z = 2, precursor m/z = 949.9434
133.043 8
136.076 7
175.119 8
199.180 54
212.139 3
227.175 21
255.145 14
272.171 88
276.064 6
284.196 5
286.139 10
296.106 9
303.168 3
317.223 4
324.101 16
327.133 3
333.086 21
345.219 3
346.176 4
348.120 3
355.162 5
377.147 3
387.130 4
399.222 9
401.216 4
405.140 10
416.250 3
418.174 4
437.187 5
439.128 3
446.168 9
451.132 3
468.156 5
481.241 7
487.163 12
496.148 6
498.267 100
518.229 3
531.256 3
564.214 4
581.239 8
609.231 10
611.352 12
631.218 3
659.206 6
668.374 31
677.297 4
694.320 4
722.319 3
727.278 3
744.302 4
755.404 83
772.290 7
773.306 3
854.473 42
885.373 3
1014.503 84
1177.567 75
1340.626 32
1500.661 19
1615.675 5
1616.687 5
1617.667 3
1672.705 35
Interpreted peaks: 133.043 (C(cam) immonium); 136.076 (Y immonium); 175.119 (y1); 199.180 (a2); 227.175 (b2); 255.145 (y2-NH3); 272.171 (y2); 276.064 (DC[+57.0215] internal); 284.196 (b3); 286.139 (LGD internal); 296.106 (C[+57.0215]Y-CO internal); 324.101 (C[+57.0215]Y internal); 327.133 (YY internal); 333.086 (GDC[+57.0215] internal); 399.222 (b4); 401.216 (y3); 439.128 (DC[+57.0215]Y internal); 446.168 (LGDC[+57.0215] internal); 481.241 (y4-NH3); 487.163 (C[+57.0215]YY internal); 496.148 (GDC[+57.0215]Y internal); 498.267 (y4); 611.352 (y5); 668.374 (y6); 694.320 (a6); 722.319 (b6); 755.404 (y7); 854.473 (y8); 885.373 (b7); 1014.503 (y9); 1177.567 (y10); 1340.626 (y11); 1500.661 (y12); 1615.675 (y13); 1616.687 (y13 13C); 1672.705 (y14)
First choice: ILGDC[+57.0215]YYC[+57.0215]VSGLPEPR, probability 99%
Modified residues: carbamidomethylation on C5 and carbamidomethylation on C8 | Formula: C83H127N21O26S2 | Order not fixed by the main ion series: none

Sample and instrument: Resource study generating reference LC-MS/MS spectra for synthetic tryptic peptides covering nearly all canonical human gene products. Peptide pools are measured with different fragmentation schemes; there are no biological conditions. Sample details: run type: standard. Fragmentation | HCD. No biological sample was used; the peptides were synthesised.